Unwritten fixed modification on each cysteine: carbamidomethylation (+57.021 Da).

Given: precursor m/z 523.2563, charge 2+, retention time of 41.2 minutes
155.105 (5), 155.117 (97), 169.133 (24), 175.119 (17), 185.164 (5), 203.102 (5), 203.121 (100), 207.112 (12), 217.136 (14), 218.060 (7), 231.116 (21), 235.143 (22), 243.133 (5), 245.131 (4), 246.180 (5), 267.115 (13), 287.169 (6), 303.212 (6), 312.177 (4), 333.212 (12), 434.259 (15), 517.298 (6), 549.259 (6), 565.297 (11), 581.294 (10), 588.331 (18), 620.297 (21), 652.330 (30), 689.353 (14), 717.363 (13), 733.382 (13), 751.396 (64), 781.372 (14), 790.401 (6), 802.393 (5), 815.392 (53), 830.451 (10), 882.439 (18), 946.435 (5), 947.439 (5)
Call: VMYAM[Oxidation]TSVK
Probability correct: 99%
Next best: none found
Mods: oxidation on M5
Elemental formula: C45H76N10O14S2
Precursor mass error: -0.3 ppm
Explained intensity: 50%
Bonds covered: 7 of 8
Order not fixed by the main ion series: V8-K9
Peak assignments: {"203.121": "a2", "231.116": "b2", "246.180": "y2", "333.212": "y3", "434.259": "y4", "517.298": "y5-64", "581.294": "y5", "588.331": "y6-64", "652.330": "y6", "751.396": "y7-64", "815.392": "y7", "882.439": "y8-64", "946.435": "y8", "947.439": "y8 13C"}

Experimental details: Enzyme used for proteolysis: trypsin. The mass spectrometer used for acquisition was Q Exactive.